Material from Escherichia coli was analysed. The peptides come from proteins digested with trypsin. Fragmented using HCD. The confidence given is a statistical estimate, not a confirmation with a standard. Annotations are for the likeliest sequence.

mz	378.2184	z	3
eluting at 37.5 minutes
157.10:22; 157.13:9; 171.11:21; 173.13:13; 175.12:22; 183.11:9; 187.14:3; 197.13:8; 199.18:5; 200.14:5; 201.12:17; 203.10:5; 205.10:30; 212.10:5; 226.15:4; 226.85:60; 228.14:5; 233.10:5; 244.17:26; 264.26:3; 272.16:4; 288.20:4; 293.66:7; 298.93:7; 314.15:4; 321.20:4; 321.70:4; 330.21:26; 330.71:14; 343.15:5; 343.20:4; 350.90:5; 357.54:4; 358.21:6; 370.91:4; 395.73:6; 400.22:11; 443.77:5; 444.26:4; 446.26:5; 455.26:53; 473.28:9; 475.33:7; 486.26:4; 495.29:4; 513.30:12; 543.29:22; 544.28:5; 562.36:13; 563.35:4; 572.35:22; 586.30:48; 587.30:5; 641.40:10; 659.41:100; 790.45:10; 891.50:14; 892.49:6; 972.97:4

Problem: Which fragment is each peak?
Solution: 475.33 (y4), 562.36 (y5), 659.41 (y6), 330.21 (y6++), 790.45 (y7), 395.73 (y7++), 891.50 (y8), 343.20 (b4), 641.40 (y6-H2O), 321.20 (y6-H2O++), 321.70 (y6-NH3++), 400.22 (int(PSSK)), 513.30 (int(PSSKL))

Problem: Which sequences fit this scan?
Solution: AAVTMPSSKLK
Match confidence: 99%
Other contenders: -

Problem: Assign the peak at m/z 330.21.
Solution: The signal at m/z 330.21 is annotated y6++: the last 6 residues (PSSKLK), charge 2+.

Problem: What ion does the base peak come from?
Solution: The ion y6 gives the peak at m/z 659.41; it corresponds to the last 6 residues (PSSKLK), charge 1+.